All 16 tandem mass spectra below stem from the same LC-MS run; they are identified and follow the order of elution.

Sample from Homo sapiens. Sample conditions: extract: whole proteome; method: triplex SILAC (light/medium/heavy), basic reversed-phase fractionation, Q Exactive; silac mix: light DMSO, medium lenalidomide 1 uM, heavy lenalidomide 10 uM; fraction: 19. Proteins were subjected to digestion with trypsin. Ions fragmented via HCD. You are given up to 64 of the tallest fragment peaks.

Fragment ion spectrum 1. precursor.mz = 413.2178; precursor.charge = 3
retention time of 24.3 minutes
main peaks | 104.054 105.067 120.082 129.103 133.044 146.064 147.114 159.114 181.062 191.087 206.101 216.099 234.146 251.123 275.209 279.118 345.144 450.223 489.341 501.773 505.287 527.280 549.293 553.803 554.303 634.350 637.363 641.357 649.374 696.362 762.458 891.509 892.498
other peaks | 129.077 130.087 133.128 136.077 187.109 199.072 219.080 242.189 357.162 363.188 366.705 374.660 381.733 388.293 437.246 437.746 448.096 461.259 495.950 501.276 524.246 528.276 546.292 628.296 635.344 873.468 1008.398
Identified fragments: 104.054 is immonium M, 129.103 is y1-H2O, 130.087 is y1-NH3, 133.044 is immonium C(cam), 147.114 is y1, 191.087 is a2, 219.080 is b2, 275.209 is y2, 345.144 is int SQE, 381.733 is y6(2+), 388.293 is y3, 437.246 is y7-H2O(2+), 437.746 is y7-NH3(2+), 489.341 is y4, 501.276 is y8-H2O(2+), 501.773 is y8-NH3(2+), 553.803 is y9(2+), 649.374 is y5, 762.458 is y6, 891.509 is y7
Putative peptide: MSQEIC[Carbamidomethyl]TLKK - 99%

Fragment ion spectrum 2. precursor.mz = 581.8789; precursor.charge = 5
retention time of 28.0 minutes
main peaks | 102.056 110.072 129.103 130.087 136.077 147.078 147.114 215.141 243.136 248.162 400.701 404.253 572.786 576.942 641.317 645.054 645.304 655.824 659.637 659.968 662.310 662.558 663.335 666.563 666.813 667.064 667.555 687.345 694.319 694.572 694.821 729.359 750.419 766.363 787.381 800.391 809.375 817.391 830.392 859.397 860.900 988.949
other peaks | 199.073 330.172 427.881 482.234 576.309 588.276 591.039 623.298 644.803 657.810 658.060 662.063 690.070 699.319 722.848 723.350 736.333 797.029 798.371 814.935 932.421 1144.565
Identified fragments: 102.056 is immonium E, 110.072 is immonium H, 129.103 is y1-H2O, 130.087 is y1-NH3, 136.077 is immonium Y, 147.114 is y1, 215.141 is a2, 243.136 is b2, 248.162 is y2, 330.172 is b3, 400.701 is y8(2+), 404.253 is y4, 427.881 is y13(3+), 482.234 is y14(3+), 572.786 is y12(2+), 576.309 is y6, 641.317 is y13(2+), 659.637 is y19(3+), 659.968 is y19(3+) M+1, 663.335 is y7, 722.848 is y14(2+), 723.350 is y14(2+) M+1, 766.363 is y15(2+), 787.381 is y22(3+), 800.391 is y8, 859.397 is y24(3+), 988.949 is y19(2+), 1144.565 is y12
Putative peptide: LESSEQRVPC[Carbamidomethyl]STSYHSSGLHSGDGVTK - 99%

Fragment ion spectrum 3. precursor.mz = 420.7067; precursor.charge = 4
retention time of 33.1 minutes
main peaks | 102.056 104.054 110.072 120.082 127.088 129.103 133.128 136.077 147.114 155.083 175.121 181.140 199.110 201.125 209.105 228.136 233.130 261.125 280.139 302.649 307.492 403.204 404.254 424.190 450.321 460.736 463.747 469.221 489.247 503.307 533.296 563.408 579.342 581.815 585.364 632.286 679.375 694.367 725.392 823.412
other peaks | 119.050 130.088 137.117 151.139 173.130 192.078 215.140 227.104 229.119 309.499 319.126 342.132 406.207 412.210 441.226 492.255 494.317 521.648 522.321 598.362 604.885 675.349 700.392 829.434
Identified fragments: 102.056 is immonium E, 110.072 is immonium H, 136.077 is immonium Y, 175.121 is y1, 209.105 is b2, 307.492 is y8(3+), 342.132 is int PED, 403.204 is y7-H2O(2+), 412.210 is y7(2+), 424.190 is int PYY, 441.226 is a4, 460.736 is y8(2+), 469.221 is b4, 489.247 is y9(2+), 522.321 is y4, 579.342 is y5, 632.286 is b5, 694.367 is y6, 823.412 is y7
Putative peptide: AHPYYAGPEDGPHLR - 99%

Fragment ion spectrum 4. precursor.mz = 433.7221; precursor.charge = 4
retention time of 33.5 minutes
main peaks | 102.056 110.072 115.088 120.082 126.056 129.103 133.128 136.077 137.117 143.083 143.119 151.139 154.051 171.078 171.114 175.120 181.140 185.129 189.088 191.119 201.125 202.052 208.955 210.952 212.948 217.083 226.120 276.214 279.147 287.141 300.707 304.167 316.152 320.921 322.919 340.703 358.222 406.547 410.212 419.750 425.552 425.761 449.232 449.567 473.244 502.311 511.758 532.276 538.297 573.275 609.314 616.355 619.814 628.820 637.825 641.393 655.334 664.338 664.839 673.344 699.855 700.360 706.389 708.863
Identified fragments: 102.056 is immonium E, 175.120 is y1, 189.088 is a2, 217.083 is b2, 300.707 is y4(2+), 316.152 is b3, 358.222 is y5(2+), 406.547 is y10(3+), 425.552 is y11(3+), 449.232 is y12(3+), 449.567 is y12(3+) M+1, 609.314 is y10(2+), 628.820 is y11-H2O(2+), 637.825 is y11(2+), 664.338 is y12-H2O(2+), 664.839 is y12-H2O(2+) M+1, 673.344 is y12(2+), 699.855 is y13-H2O(2+), 700.360 is y13-H2O(2+) M+1, 708.863 is y13(2+)
Putative peptide: SEVAAGGGSWDDRLRR - 99%

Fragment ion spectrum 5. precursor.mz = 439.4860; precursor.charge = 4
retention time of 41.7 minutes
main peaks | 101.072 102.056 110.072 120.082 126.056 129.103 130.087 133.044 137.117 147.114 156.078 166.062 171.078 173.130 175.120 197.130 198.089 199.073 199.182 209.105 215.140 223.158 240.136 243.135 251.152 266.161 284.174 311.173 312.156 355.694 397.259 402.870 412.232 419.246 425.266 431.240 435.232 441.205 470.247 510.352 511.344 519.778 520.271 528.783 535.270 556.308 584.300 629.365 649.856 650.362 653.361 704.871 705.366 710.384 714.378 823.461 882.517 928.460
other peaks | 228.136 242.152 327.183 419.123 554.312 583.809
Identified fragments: 101.072 is a1, 102.056 is immonium E, 110.072 is immonium H, 129.103 is y1-H2O, 130.087 is y1-NH3, 133.044 is immonium C(cam), 147.114 is y1, 198.089 is b2-H2O, 199.073 is b2-NH3, 266.161 is y2-H2O, 284.174 is y2, 311.173 is b3-H2O, 312.156 is b3-NH3, 397.259 is y3, 419.123 is int C[Carbamidomethyl]EE, 435.232 is prec-NH3(4+), 441.205 is b4-NH3, 519.778 is y8-H2O(2+), 520.271 is y8-NH3(2+), 528.783 is y8(2+), 583.809 is y9-H2O(2+), 584.300 is y9-NH3(2+), 704.871 is y11-H2O(2+), 705.366 is y11-NH3(2+), 928.460 is y7
Putative peptide: QSLELQKC[Carbamidomethyl]EEILHK - 90%

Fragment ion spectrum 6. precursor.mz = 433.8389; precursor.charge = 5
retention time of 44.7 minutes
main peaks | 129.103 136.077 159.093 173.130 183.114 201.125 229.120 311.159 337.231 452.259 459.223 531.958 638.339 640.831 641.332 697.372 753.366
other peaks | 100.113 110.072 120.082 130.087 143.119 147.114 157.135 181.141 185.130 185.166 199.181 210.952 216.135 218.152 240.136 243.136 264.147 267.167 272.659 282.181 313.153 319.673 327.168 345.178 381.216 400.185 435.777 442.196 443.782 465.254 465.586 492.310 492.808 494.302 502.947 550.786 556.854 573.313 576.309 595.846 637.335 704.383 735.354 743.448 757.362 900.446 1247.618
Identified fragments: 129.103 is y1-H2O, 130.087 is y1-NH3, 136.077 is immonium Y, 147.114 is y1, 201.125 is y2-NH3, 216.135 is b2, 218.152 is y2, 327.168 is b3-H2O, 345.178 is b3, 381.216 is y3, 442.196 is b4-NH3, 459.223 is b4, 465.254 is y11(3+), 465.586 is y11(3+) M+1, 494.302 is y4, 502.947 is y12(3+), 531.958 is y13(3+), 576.309 is y9(2+), 640.831 is y10(2+), 641.332 is b6-H2O, 697.372 is y11(2+)
Putative peptide: SKENISLLEKEREDLYAK - 99%

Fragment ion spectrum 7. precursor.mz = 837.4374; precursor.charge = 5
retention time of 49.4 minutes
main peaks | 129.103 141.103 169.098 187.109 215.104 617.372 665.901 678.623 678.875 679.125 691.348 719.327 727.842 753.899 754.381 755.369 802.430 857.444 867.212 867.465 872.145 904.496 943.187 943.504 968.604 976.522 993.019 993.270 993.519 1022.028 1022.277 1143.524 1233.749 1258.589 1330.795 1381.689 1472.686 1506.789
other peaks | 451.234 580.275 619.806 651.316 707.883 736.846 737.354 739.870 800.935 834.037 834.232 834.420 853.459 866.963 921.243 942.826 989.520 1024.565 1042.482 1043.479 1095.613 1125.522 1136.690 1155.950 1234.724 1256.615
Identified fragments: 187.109 is a2, 215.104 is b2, 617.372 is y12(2+), 619.806 is b12-H2O(2+), 665.901 is y13(2+), 719.327 is b7, 727.842 is b14-H2O(2+), 736.846 is b14(2+), 737.354 is b14(2+) M+1, 834.037 is prec-NH3(5+), 834.232 is prec-NH3(5+) M+1, 872.145 is y24(3+), 904.496 is y25(3+), 968.604 is y9, 976.522 is y27(3+), 1042.482 is b10, 1043.479 is b10 M+1, 1125.522 is b11-H2O, 1136.690 is y11, 1143.524 is b11, 1233.749 is y12, 1256.615 is b12, 1330.795 is y13, 1472.686 is b14
Putative peptide: VDSDSSKPPETLTDPPGVC[Carbamidomethyl]QEKVEEKPPPAPSIATKPVR - 90%

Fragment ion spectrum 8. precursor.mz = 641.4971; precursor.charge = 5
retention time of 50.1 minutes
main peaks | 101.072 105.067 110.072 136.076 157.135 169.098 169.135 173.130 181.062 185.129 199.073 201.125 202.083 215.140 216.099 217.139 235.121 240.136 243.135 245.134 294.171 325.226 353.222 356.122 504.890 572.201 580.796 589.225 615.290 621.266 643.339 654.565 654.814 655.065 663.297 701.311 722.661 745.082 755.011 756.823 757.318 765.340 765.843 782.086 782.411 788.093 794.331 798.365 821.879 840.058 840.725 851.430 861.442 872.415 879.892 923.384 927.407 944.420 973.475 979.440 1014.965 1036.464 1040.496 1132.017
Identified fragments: 101.072 is immonium Q, 110.072 is immonium H, 199.073 is b2-NH3, 216.099 is b2, 240.136 is int PAA, 353.222 is int PAAI, 572.201 is b6-NH3, 589.225 is b6, 615.290 is y9(2+), 621.266 is int PHAAED, 701.311 is y11(2+), 722.661 is y18(3+), 755.011 is y19(3+), 756.823 is y12-NH3(2+), 757.318 is b8, 765.340 is y12(2+), 765.843 is y12(2+) M+1, 821.879 is y13(2+), 840.058 is y22(3+), 872.415 is y23(3+), 979.440 is y16(2+), 1014.965 is y17(2+), 1036.464 is b21-H2O(2+), 1132.017 is y19(2+)
Putative peptide: SQGDSNPAAIPHAAEDIQGDDRWMSQHNR - 90%

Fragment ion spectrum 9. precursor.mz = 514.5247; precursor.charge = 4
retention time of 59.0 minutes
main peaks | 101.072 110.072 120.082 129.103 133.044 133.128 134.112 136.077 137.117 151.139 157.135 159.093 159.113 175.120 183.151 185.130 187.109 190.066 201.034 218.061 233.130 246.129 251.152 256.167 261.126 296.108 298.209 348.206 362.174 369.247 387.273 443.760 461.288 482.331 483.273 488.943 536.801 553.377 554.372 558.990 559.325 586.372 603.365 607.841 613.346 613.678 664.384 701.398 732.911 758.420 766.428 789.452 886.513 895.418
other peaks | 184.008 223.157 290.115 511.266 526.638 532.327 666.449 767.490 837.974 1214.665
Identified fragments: 101.072 is immonium Q, 110.072 is immonium H, 133.044 is immonium C(cam), 136.077 is immonium Y, 157.135 is int LA-CO, 159.093 is immonium W, 175.120 is y1, 185.130 is int LA, 190.066 is a2, 218.061 is b2, 223.157 is int LH-CO, 233.130 is int YP-CO, 251.152 is int LH, 256.167 is int LAA, 261.126 is int YP, 348.206 is int PLH, 387.273 is y3, 443.760 is y8(2+), 461.288 is int PLHL, 488.943 is y13(3+), 511.266 is int YPLH, 526.638 is y14(3+), 532.327 is int PLHLA, 536.801 is y9(2+), 558.990 is y15(3+), 559.325 is y15(3+) M+1, 586.372 is y5, 603.365 is int PLHLAA, 607.841 is y11(2+), 613.346 is y16(3+), 613.678 is y16(3+) M+1, 664.384 is y12(2+), 701.398 is y6, 732.911 is y13(2+), 758.420 is y7, 789.452 is y14(2+), 837.974 is y15(2+), 886.513 is y8, 1214.665 is y11
Putative peptide: GC[Carbamidomethyl]YPLHLAAWKGDAQIVR - 99%

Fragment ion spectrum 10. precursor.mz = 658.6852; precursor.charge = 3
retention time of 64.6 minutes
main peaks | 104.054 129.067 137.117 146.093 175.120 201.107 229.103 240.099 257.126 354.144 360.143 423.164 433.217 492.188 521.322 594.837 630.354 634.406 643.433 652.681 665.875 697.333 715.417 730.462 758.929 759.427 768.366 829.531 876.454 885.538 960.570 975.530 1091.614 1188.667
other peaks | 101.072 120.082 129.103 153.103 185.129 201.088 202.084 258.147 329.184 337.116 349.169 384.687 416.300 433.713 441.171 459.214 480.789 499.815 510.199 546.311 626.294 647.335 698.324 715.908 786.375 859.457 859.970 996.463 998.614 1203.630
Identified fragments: 101.072 is a1, 104.054 is immonium M, 175.120 is y1, 201.107 is int PM-CO, 202.084 is int NS, 229.103 is int PM, 240.099 is b2-NH3, 257.126 is b2, 258.147 is int SVA, 329.184 is int SVAA, 354.144 is b3-NH3, 360.143 is int PMM, 416.300 is y3, 441.171 is b4-NH3, 459.214 is int PMMV, 480.789 is y8(2+), 546.311 is y9(2+), 594.837 is y10(2+), 626.294 is b6-H2O, 630.354 is y11(2+), 643.433 is y5, 652.681 is prec-H2O(3+), 665.875 is y12(2+), 697.333 is b7-H2O, 715.417 is y13(2+), 730.462 is y6, 758.929 is y14(2+), 759.427 is y14(2+) M+1, 768.366 is b8-H2O, 786.375 is b8, 829.531 is y7, 859.457 is y16(2+), 960.570 is y8, 996.463 is b10-H2O, 1091.614 is y9, 1188.667 is y10
Putative peptide: QQNSSVAAPMMVSNILKR - 99%

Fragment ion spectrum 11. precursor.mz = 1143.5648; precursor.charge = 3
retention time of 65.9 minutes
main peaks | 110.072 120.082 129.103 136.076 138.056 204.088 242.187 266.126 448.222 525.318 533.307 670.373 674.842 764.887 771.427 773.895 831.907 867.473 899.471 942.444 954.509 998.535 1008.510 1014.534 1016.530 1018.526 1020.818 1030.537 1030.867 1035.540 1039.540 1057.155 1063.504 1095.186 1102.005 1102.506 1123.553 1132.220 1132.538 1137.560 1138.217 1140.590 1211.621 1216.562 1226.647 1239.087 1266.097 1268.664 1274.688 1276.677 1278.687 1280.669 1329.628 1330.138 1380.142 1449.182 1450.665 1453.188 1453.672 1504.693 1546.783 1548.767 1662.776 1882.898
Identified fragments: 110.072 is immonium H, 120.082 is immonium F, 129.103 is y1-H2O, 136.076 is immonium Y, 242.187 is b2, 525.318 is y4, 533.307 is b4, 670.373 is b5, 674.842 is y12(2+), 764.887 is y14-H2O(2+), 771.427 is b6, 773.895 is y14(2+), 867.473 is y8, 899.471 is b8, 954.509 is y9, 998.535 is b9, 1102.005 is y19(2+), 1102.506 is y19(2+) M+1, 1123.553 is y10-NH3, 1137.560 is prec-H2O(3+), 1140.590 is y10, 1211.621 is y11, 1226.647 is b11, 1329.628 is y24(2+), 1330.138 is y24(2+) M+1, 1380.142 is y25(2+), 1546.783 is y14, 1882.898 is b16
Putative peptide: LKYQHTGAVLDC[Carbamidomethyl]AFYDPTHAWSGGLDHQLK - 90%

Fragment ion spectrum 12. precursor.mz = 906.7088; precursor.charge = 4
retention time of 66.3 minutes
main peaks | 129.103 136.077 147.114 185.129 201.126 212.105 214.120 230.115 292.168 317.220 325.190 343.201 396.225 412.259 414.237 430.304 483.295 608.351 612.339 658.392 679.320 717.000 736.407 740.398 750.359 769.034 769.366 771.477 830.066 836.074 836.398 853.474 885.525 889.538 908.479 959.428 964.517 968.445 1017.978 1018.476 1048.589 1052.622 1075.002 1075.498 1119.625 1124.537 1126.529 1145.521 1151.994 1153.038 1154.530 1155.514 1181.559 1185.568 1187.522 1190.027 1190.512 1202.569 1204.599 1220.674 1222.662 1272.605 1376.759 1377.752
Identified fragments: 129.103 is y1-H2O, 136.077 is immonium Y, 147.114 is y1, 201.126 is int VT, 214.120 is int VN, 292.168 is b2, 317.220 is y3, 430.304 is y4, 658.392 is y6, 717.000 is b20(3+), 769.034 is b22(3+), 769.366 is b22(3+) M+1, 771.477 is y7, 885.525 is y8, 959.428 is b18-H2O(2+), 968.445 is b18(2+), 1017.978 is b19(2+), 1018.476 is b19(2+) M+1, 1048.589 is y9, 1075.002 is b20(2+), 1075.498 is b20(2+) M+1, 1119.625 is y10, 1124.537 is b21(2+), 1153.038 is b22(2+), 1202.569 is b23(2+), 1220.674 is y11, 1376.759 is y13, 1377.752 is y13 M+1
Putative peptide: YKYGYNAGEATHHAVDSAVNVGVTAYNINNIGIK - 90%

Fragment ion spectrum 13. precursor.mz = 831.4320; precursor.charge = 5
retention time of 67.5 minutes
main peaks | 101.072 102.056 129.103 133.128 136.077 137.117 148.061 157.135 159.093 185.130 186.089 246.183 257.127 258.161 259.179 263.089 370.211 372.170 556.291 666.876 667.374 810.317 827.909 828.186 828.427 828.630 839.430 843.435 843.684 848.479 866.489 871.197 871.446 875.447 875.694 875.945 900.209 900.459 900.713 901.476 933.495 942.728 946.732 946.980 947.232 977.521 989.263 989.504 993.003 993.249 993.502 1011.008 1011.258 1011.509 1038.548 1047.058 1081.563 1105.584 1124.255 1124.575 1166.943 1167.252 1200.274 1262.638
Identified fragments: 101.072 is immonium Q, 102.056 is immonium E, 129.103 is y1-H2O, 157.135 is a2, 159.093 is immonium W, 185.130 is b2, 246.183 is y2, 370.211 is b4, 556.291 is b5, 666.876 is y12(2+), 667.374 is y12(2+) M+1, 848.479 is y8, 977.521 is y9, 1105.584 is y10
Putative peptide: LAGQWVEQEVEDRPEVKDENAGVLEVKQETDSSLVVK - 90%

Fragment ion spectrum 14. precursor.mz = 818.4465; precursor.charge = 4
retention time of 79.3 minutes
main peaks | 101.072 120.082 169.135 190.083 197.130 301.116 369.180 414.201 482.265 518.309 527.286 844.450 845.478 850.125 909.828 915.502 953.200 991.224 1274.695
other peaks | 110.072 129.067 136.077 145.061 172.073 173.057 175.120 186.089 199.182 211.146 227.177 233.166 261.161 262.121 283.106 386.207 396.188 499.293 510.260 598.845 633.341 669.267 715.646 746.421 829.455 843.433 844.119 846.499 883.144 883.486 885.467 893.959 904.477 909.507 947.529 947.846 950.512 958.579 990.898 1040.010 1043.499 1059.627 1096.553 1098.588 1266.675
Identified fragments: 101.072 is immonium Q, 110.072 is immonium H, 129.067 is int GA, 145.061 is a2, 169.135 is int PV-CO, 173.057 is b2, 175.120 is y1, 186.089 is int GQ, 197.130 is int PV, 199.182 is int IL-CO, 211.146 is int LP, 227.177 is int IL, 283.106 is b3-H2O, 301.116 is b3, 386.207 is a4, 396.188 is b4-H2O, 414.201 is b4, 499.293 is a5, 510.260 is b5-NH3, 518.309 is y4, 527.286 is b5, 598.845 is y10(2+), 633.341 is y5, 746.421 is y6, 850.125 is y23(3+), 883.144 is y24(3+), 883.486 is y24(3+) M+1, 915.502 is y25(3+), 953.200 is y26(3+), 958.579 is y8, 990.898 is y27(3+), 1059.627 is y9, 1274.695 is y23(2+)
Putative peptide: DGQILPVPNVVVRDVAC[Carbamidomethyl]GANHTLVLDSQKR - 90%

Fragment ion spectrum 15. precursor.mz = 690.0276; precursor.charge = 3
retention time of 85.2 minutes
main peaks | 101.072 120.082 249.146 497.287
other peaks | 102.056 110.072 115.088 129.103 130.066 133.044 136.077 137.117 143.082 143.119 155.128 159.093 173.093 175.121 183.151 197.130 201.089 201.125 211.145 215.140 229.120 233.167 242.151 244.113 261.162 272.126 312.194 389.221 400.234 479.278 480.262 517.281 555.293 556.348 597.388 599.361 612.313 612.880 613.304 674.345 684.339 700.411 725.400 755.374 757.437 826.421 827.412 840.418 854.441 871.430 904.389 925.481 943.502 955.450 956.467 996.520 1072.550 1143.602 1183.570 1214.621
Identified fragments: 101.072 is immonium Q, 102.056 is immonium E, 115.088 is int AA-CO, 120.082 is immonium F, 143.082 is int AA, 159.093 is immonium W, 173.093 is int EA-CO, 175.121 is y1, 183.151 is int PL-CO, 197.130 is int LT-H2O, 201.089 is int EA, 201.125 is int LD-CO, 211.145 is int PL, 215.140 is int LT, 229.120 is int LD, 233.167 is a2, 242.151 is int LQ, 249.146 is y5(2+), 261.162 is b2, 272.126 is int EAA, 312.194 is int PLT, 389.221 is b3, 400.234 is y4, 480.262 is y5-NH3, 497.287 is y5, 555.293 is int PLTGW, 599.361 is b5, 612.313 is y6, 684.339 is prec-NH3(3+), 700.411 is b6, 725.400 is y7, 757.437 is b7, 840.418 is y16(2+), 854.441 is y8, 925.481 is y9, 943.502 is b8, 996.520 is y10, 1072.550 is b9, 1143.602 is b10, 1214.621 is b11
Putative peptide: FLQPLTGWEAAELDPPGAR - 99%

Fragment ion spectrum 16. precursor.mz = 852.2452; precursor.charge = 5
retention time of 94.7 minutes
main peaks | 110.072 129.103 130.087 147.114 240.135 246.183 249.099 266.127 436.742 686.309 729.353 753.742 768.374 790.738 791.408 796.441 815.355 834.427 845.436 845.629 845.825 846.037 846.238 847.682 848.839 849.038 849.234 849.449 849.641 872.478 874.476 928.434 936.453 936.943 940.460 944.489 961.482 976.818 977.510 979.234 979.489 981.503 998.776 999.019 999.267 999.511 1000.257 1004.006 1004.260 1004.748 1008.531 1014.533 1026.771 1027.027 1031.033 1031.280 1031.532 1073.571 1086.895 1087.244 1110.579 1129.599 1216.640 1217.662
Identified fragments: 110.072 is immonium H, 129.103 is y1-H2O, 130.087 is y1-NH3, 147.114 is y1, 246.183 is y2, 249.099 is b2-NH3, 266.127 is b2, 436.742 is y8(2+), 686.309 is b6, 729.353 is b13(2+), 790.738 is b20(3+), 815.355 is b7, 848.839 is prec-NH3(5+), 849.038 is prec-NH3(5+) M+1, 849.234 is prec-NH3(5+) M+2, 872.478 is y8, 928.434 is b8, 936.453 is b16(2+), 944.489 is y17(2+), 976.818 is b25(3+), 1008.531 is y18(2+), 1086.895 is y28(3+), 1110.579 is y29(3+), 1129.599 is y10, 1216.640 is y11
Putative peptide: HQAFMAELASNKEWLDKIEKEGMQLISEKPETEAVVK - 90%